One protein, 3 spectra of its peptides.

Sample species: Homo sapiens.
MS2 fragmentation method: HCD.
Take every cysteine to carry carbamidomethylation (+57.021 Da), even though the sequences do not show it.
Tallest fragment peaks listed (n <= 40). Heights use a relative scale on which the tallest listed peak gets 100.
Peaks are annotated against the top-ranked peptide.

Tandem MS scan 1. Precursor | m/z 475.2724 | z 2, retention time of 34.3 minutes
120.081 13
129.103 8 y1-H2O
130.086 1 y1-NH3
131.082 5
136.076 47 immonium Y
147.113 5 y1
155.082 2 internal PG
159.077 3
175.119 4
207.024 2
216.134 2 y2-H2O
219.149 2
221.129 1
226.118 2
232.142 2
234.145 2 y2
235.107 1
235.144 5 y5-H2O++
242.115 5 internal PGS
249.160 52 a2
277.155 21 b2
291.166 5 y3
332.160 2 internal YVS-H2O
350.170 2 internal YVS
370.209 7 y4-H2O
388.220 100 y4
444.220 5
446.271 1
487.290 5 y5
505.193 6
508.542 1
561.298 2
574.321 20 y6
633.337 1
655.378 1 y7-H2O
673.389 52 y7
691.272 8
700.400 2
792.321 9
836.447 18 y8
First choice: IYVSVPGSK (99%)

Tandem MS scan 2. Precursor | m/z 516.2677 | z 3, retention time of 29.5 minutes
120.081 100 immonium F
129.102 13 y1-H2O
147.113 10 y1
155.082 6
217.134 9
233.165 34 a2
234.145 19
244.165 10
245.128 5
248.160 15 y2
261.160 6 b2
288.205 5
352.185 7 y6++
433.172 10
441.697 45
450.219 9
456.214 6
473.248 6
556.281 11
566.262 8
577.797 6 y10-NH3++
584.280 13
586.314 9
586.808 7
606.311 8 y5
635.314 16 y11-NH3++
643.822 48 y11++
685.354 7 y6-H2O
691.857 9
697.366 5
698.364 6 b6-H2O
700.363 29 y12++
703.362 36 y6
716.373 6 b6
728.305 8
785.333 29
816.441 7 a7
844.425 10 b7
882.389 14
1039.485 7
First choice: FLDRPSQPTQETK (99%)

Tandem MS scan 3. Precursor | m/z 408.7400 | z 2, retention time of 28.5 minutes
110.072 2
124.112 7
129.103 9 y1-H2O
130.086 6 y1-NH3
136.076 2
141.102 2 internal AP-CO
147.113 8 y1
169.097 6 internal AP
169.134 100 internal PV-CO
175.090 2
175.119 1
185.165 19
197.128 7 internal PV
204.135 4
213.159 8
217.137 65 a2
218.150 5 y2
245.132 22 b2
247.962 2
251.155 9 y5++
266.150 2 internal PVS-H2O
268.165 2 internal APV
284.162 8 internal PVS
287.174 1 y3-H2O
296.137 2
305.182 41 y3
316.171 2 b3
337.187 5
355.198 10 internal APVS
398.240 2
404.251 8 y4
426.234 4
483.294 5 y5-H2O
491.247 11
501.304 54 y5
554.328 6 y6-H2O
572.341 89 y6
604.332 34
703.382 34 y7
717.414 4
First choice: LMAPVSAK (90%)

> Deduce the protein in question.
Thioredoxin-interacting protein (TXNIP, Q9H3M7).

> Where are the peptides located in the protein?
FLDRPSQPTQETK (128-140), LMAPVSAK (156-163), IYVSVPGSK (278-286).

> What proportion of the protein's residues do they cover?
Residue count: 30 covered of 391 total (8%).